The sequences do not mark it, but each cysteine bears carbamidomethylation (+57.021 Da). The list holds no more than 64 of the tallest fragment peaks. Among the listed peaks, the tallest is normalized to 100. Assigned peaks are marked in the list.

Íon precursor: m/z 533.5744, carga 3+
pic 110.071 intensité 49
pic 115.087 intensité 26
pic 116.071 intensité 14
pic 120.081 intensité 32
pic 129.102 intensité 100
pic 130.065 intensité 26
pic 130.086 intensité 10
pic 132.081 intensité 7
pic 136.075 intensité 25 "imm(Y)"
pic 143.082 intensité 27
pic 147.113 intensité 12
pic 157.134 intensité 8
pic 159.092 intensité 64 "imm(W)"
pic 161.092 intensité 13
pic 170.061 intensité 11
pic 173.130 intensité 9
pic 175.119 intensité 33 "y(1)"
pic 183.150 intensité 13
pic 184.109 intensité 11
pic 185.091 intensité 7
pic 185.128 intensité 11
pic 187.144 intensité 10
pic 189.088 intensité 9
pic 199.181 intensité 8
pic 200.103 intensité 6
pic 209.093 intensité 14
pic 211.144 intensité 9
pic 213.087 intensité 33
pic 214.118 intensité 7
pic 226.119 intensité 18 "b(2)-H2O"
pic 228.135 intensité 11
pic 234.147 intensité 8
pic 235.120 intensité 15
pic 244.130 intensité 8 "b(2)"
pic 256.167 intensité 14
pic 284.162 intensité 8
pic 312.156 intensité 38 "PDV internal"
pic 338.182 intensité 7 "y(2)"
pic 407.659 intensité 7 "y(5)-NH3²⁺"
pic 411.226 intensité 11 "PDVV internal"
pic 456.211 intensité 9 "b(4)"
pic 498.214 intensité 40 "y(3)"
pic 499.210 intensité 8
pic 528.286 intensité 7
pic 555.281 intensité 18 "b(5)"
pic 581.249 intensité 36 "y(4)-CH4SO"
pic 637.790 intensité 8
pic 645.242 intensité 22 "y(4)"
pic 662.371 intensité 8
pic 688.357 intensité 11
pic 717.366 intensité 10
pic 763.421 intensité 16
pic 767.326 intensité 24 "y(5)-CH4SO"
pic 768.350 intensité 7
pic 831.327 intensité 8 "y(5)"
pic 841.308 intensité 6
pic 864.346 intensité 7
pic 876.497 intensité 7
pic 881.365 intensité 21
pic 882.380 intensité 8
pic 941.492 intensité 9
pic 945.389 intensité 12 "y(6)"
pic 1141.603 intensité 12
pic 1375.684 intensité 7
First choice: DKPDVVNWM[+15.9949]CYR
Confidence: very high, 98%
Modified residues: oxidation on M9 | Organism: Homo sapiens | Measured neutral mass: 1597.701 Da | Order taken from the database: D1-K2, P3-D4

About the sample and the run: Species sampled: Homo sapiens. Experimental condition: material: urine; method: Orbitrap Exploris 480, FAIMS 3 compensation voltages, 180 min gradient. The proteins had been digested by trypsin. Precursors were fragmented using HCD.